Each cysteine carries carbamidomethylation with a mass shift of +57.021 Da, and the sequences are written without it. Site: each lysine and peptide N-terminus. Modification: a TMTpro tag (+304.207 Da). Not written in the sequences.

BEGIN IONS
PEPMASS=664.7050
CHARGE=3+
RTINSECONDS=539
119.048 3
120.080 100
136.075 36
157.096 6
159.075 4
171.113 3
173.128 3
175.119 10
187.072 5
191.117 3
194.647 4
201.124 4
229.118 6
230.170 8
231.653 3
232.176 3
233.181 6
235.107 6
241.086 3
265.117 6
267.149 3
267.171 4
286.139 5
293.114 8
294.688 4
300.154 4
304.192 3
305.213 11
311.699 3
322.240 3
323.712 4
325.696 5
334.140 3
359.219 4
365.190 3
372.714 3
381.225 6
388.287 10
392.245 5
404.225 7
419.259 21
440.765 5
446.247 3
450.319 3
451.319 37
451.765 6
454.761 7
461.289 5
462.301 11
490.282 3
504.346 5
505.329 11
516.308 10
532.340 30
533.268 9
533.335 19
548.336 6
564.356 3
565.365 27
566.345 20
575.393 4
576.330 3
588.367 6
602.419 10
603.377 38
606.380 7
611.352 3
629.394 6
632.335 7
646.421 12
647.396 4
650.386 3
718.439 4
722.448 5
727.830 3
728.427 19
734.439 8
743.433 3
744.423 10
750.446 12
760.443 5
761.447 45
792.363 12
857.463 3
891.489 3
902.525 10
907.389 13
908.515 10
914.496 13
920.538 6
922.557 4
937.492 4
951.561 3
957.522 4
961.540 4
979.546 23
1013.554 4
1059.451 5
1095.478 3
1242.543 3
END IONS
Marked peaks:
451.32  y1
565.37  y2
728.43  y3
857.46  y4
914.50  y5
1013.55  y6
462.30  b1
231.65  b1++
533.34  b2
267.17  b2++
646.42  b3
323.71  b3++
761.45  b4
381.23  b4++
908.52  b5
454.76  b5++
979.55  b6
490.28  b6++
548.34  y2-NH3
516.31  b2-NH3
629.39  b3-NH3
743.43  b4-H2O
744.42  b4-NH3
372.71  b4-NH3++
891.49  b5-NH3
446.25  b5-NH3++
961.54  b6-H2O
951.56  a6
157.10  internal VG
159.08  internal GE-CO
171.11  internal AV
187.07  internal GE
201.12  internal LD-CO
229.12  internal LD
265.12  internal EY-CO
286.14  internal VGE
293.11  internal EY
300.15  internal ALD
334.14  internal DFA
120.08  F immonium
136.08  Y immonium
305.21  cleaved tag
Candidate peptides:
#1 R(+0.98)ALDFAVGEYNK (confidence 0.90)
Modified residues: citrullination on R1
Formula: C78[13C]14H144N18[15N]4O26
Theoretical neutral mass: 1991.0973 Da
Error: -2.1 ppm
Backbone bonds with an ion: 11 of 11
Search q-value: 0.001
Protein match: Cystatin-C (CST3, P01034)
Residues: 51-62
Species: Homo sapiens
Residues whose order the peaks leave open: none

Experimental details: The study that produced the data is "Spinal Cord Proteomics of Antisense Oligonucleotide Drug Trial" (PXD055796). The material is from Homo sapiens. Conditions of this sample: run type: fraction series; material: spinal cord tissue; extract: high-pH reversed-phase peptide fraction; fraction: 87. The proteins were cleaved with trypsin. Instrument: Orbitrap Astral, HCD.